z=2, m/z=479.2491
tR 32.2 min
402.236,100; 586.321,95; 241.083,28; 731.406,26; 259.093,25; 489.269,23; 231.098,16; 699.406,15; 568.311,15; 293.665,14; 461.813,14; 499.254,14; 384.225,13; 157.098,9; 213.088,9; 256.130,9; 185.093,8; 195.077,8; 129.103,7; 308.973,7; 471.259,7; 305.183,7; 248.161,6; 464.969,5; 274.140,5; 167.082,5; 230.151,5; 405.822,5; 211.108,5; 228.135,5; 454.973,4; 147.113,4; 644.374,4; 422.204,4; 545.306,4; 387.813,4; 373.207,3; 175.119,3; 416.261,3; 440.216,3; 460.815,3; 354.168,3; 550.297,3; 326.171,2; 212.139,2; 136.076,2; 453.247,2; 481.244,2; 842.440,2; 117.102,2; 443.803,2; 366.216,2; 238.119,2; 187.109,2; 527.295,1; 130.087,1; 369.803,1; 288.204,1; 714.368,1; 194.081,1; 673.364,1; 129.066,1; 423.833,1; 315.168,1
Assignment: EELPSPGTK
Match confidence: secure
Mods: none
Molecular formula: C41H68N10O16
Calculated monoisotopic mass: 956.4815 Da
Mass error: +2.3 ppm
Share of listed intensity explained: 72%
Bonds covered: 7 of 8
Species: Homo sapiens
Peak assignments: y1 147.11, y2 248.16, y3 305.18, y4 402.24, y5 489.27, y6 586.32, y6²⁺ 293.67, y7 699.41, b2 259.09, y1-H2O 129.10, y1-NH3 130.09, y2-H2O 230.15, y4-H2O 384.23, y5-H2O 471.26, y6-H2O 568.31, b2-H2O 241.08, b3-H2O 354.17, a2 231.10, internal PS-CO 157.10, internal PS-H2O 167.08, internal PS 185.09, internal PGT-H2O 238.12, internal PGT 256.13, internal PSPGT 440.22

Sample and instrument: Sample: Homo sapiens. The proteins underwent trypsin digestion. Fragmentation mode: HCD.